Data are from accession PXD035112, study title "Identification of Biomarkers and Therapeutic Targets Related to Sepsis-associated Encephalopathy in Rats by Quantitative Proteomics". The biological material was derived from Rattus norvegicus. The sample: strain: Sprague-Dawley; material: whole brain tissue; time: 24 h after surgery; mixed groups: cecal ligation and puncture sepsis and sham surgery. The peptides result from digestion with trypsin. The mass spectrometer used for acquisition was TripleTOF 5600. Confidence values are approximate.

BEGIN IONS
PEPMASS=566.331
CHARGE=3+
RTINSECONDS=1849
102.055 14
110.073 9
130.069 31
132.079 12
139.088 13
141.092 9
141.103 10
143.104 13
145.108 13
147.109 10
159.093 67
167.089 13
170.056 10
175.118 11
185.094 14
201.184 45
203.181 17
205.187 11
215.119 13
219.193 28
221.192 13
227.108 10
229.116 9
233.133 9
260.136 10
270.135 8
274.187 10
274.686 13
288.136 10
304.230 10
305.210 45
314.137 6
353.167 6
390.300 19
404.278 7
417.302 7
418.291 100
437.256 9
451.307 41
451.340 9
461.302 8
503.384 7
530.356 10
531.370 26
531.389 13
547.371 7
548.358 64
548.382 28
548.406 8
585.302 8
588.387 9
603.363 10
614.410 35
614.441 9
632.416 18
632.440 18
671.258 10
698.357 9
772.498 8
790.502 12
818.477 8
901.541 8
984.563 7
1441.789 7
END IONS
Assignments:
| m/z | ion |
|---|---|
| 548.38 | y2 +PK[+304.2054] |
| 274.69 | y2++ |
| 531.39 | b2 +[+304.2054]-II |
| 632.44 | b3 +T |
| 901.54 | b5-H2O |
| 390.30 | a1 |
| 503.38 | a2 |
| 102.06 | immonium E |
| 159.09 | immonium W |
Top hit: [+304.2054]-IITWTTEPK[+304.2054], moderate